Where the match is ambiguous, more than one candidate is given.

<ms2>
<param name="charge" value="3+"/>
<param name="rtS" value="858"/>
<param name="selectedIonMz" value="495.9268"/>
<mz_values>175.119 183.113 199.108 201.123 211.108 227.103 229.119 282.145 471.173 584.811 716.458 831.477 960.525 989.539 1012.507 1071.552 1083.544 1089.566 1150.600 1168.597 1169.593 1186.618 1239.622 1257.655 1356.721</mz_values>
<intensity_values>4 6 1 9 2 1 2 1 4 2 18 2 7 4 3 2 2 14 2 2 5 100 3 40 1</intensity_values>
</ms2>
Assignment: EVAPEEDERKKR - high, 99%
PTMs: none | Monoisotopic mass: 1484.7583 Da | Precursor error: +0.2 ppm | Protein: Cyclic AMP-dependent transcription factor ATF-3 (ATF3, P18847) | Protein positions: 80-91
Fragment matches: 175.119: y1, 716.458: y5, 831.477: y6, 960.525: y7, 1089.566: y8, 1186.618: y9, 1257.655: y10, 1356.721: y11, 229.119: b2, 1071.552: y8-H2O, 1168.597: y9-H2O, 1169.593: y9-NH3, 584.811: y9-H2O(2+), 211.108: b2-H2O, 282.145: b3-H2O, 201.123: a2, 199.108: internal PE-CO, 227.103: internal PE, 471.173: internal PEED

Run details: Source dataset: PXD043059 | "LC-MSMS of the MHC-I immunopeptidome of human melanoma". The sample material stems from Homo sapiens. The sample: extract: MHC class I immunoprecipitated peptides. Take into account that no protease digestion was applied to these peptides. Note that the instrument was orbitrap.